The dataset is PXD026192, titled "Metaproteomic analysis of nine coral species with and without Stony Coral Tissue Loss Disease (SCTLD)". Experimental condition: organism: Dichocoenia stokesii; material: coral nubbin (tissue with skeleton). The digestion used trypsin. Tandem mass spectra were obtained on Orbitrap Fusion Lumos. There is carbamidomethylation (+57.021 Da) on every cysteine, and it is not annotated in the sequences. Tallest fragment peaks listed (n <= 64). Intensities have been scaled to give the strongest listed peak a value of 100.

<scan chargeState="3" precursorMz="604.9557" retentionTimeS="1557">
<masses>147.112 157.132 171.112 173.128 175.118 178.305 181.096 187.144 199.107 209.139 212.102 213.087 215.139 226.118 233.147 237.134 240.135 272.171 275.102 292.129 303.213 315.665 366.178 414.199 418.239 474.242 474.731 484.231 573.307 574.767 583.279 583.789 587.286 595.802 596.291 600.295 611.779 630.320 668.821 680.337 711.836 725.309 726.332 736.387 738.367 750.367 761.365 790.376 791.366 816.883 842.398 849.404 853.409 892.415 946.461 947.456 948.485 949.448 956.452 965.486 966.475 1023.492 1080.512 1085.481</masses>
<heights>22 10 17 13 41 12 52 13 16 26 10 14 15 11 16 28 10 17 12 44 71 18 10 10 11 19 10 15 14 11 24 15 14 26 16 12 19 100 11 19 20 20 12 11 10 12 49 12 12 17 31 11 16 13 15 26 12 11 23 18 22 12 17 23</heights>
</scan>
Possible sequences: {"YQVSIHENPDPDDKR": "99%"}
Formula: C77H117N23O28
Share of listed intensity explained: 41%
Bonds covered: 10 of 14
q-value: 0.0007
Order not fixed by the main ion series: Y1-Q2, S4-I5, P9-D10, P11-D12
Annotation: 175.118 is y1; 212.102 is int NP; 213.087 is int PD; 275.102 is b2-NH3; 292.129 is b2; 303.213 is y2; 315.665 is y5(2+); 418.239 is y3; 573.307 is b5-H2O; 611.779 is y10(2+); 630.320 is y5; 711.836 is y12(2+); 761.365 is y13(2+); 816.883 is y14-NH3(2+); 842.398 is y7; 956.452 is y8; 1085.481 is y9